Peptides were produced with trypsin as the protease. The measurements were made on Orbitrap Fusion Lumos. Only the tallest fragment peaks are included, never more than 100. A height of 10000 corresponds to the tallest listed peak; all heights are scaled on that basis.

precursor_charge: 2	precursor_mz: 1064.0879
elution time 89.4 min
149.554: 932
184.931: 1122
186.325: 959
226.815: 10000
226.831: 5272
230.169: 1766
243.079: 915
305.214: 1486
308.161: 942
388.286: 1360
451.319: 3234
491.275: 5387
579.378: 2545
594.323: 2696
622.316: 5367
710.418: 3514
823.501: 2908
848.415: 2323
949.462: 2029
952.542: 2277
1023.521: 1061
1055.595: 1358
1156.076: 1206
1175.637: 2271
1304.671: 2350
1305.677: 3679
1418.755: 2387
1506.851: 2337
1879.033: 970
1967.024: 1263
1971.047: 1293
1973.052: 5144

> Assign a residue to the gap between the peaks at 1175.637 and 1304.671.
The residue mass of glutamate (E) is 129.043, which matches the gap of 129.034.

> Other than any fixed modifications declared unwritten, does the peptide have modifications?
Yes. Modification(s): a TMTpro tag on the N-terminus and a TMTpro tag on K13.

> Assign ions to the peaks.
451.32 (y1 +K[TMTpro]) | 579.38 (y2 +Q) | 710.42 (y3 +M) | 823.50 (y4 +I) | 952.54 (y5 +E) | 491.28 (b2 +[TMTpro]-GE) | 622.32 (b3 +M) | 848.42 (b5 +PE) | 949.46 (b6 +T) | 1175.64 (b8 +LL) | 1304.67 (b9 +E) | 594.32 (a3) | 305.21 (cleaved tag) | 1305.68 (b9 isotope)

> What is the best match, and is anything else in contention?
[TMTpro]-GEMPETLLEIMQK[TMTpro]
Est. probability: 99%
Other contenders: nothing close

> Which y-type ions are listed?
y1, y2, y3, y4 and y5.

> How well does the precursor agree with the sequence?
The computed m/z is 1064.0879; the error is therefore 0.0 ppm.